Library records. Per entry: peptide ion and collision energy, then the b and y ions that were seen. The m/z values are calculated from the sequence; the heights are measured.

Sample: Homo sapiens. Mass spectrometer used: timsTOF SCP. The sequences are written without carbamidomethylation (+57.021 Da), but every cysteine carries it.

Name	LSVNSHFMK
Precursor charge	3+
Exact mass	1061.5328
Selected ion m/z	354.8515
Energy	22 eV
382.181 (990) [y6 2+]
393.201 (999) [b7 2+]
475.232 (734) [y8 2+]
562.281 (672) [y4]
649.313 (416) [y5]
763.356 (804) [y6]
862.424 (88) [y7]

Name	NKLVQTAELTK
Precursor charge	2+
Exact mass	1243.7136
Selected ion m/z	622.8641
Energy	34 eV
243.145 (594) [b2]
248.160 (540) [y2]
455.298 (468) [b4]
490.287 (387) [y4]
790.430 (999) [y7]
889.499 (522) [y8]
997.568 (342) [b9]
1002.583 (531) [y9]

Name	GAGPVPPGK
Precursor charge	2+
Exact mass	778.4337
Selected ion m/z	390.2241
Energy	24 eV
301.187 (137) [y3]
382.208 (102) [b5]
398.240 (999) [y4]
497.308 (156) [y5]
594.361 (102) [y6]
651.382 (172) [y7]